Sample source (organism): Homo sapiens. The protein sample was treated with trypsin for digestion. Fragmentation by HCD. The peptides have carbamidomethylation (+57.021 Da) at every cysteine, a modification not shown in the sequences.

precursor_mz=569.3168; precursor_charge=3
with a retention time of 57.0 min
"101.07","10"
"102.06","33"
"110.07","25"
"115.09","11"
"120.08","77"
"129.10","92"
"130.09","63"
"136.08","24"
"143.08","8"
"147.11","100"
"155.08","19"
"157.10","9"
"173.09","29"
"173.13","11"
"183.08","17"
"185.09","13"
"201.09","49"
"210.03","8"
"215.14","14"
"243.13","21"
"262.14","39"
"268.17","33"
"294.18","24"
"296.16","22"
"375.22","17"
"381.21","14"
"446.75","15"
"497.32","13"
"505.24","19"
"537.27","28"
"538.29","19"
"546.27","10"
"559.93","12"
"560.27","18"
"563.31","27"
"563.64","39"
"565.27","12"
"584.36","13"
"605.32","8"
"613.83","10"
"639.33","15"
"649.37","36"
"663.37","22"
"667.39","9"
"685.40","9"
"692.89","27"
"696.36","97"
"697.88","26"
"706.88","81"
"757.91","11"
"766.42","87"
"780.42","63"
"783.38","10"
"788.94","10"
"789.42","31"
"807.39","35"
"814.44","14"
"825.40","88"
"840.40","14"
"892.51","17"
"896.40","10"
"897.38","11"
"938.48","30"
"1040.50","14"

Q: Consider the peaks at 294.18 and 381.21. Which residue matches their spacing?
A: Gap of 87.03 observed, consistent with residue mass 87.03 for serine (S).

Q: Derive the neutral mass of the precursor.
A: First m/z − 1.00728, then × 3: 1704.929 Da.

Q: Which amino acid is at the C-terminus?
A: K (lysine).

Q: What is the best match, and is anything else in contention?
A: RLGVASTEAQRGVSFK (prob. 99%)

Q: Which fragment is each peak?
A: 101.07 is Imm-Q, 102.06 is Imm-E, 120.08 is Imm-F, 129.10 is y1-H2O, 130.09 is y1-NH3, 147.11 is y1, 157.10 is int GV, 294.18 is y2, 381.21 is y3, 446.75 is y8++, 497.32 is b5, 563.31 is parent-H2O+++, 563.64 is parent-NH3+++, 584.36 is b6, 605.32 is y11++, 613.83 is b12++, 663.37 is b13++, 667.39 is b7-H2O, 685.40 is b7, 697.88 is b14-H2O++, 706.88 is b14++, 766.42 is y15-H2O++, 780.42 is b15++, 814.44 is b8
Probable co-eluting peptide: EAIEGTYIDK, 2+, precursor 569.78. Ions: 201.09 is b2, 262.14 is y2, 375.22 is y3, 639.33 is y5, 696.36 is y6, 825.40 is y7, 938.48 is y8